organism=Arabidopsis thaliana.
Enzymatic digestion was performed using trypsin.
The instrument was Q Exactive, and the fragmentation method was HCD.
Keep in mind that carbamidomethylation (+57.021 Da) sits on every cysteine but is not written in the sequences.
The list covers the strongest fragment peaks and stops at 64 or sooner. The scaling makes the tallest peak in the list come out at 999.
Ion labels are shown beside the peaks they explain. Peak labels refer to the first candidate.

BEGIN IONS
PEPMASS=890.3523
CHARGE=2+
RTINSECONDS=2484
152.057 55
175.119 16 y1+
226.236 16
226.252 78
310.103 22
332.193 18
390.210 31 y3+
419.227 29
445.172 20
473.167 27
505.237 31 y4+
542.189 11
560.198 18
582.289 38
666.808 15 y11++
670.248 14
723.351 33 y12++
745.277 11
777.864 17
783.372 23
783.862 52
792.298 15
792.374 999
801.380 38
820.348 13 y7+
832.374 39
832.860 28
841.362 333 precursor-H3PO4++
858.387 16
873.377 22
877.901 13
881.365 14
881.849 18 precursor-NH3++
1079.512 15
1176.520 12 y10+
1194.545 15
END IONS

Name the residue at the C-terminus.
Arginine, written R.

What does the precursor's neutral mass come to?
Result 1778.690 Da; calc: (m/z − 1.00728) × 2.

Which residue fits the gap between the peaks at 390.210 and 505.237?
A difference of 115.027 is observed; it matches aspartate (D), residue mass 115.027.

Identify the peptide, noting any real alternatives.
  S[+79.9663]S[+79.9663]LRENIAEDDTNR: 0.99

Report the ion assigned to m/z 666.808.
The m/z 666.808 peak is y11++, meaning the last 11 residues (RENIAEDDTNR), charge 2+.

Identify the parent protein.
Filament-like plant protein 7 (C24_LOCUS13187, A0A5S9XF75), residues 653 to 666 (other genes whose proteins hold it: 2).

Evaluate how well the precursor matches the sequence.
The error is +1.5 ppm relative to the theoretical m/z of 890.3510.

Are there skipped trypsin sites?
1 (after R4).